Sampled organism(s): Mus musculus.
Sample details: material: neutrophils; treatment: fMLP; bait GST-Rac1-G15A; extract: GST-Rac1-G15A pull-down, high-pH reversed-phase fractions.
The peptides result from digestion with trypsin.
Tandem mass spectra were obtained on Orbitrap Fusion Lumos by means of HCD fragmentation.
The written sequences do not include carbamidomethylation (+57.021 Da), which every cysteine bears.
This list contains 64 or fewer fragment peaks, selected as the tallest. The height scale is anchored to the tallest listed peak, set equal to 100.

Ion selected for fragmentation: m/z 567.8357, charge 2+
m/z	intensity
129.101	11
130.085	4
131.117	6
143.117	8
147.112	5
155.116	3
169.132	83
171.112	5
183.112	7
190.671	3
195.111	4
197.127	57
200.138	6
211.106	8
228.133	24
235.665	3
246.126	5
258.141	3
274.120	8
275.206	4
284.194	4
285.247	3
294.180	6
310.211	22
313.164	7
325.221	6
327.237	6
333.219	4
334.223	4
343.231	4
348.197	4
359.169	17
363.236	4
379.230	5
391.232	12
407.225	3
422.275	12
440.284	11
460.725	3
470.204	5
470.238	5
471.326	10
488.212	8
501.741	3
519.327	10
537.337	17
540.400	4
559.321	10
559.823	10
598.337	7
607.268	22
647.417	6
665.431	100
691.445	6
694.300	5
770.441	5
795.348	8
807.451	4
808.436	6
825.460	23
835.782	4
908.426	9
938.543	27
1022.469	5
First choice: (+26)-AVLCPPPVKK
Assignment confidence: fairly confident, 85%
Theoretical neutral mass: 1133.6631 Da | Explained intensity: 62% | Bond coverage: 6 of 9 | Observed mass: 1133.657 Da | Order not fixed by the main ion series: A1-V2, P7-V8
Peaks accounted for:
- y1-H2O, 129.101
- y1-NH3, 130.085
- y1, 147.112
- a2, 169.132
- int PP, 195.111
- b2, 197.127
- int LC-CO, 246.126
- int LC, 274.120
- y2, 275.206
- int PPV, 294.180
- b3, 310.211
- int PVK, 325.221
- y6²⁺, 333.219
- int PPPV, 391.232
- int PPVK, 422.275
- b4, 470.238
- y4, 471.326
- int PPPVK, 519.327
- parent-NH3²⁺, 559.321
- parent-NH3²⁺ M+1, 559.823
- y6, 665.431
- y7-NH3, 808.436
- y7, 825.460
- y8, 938.543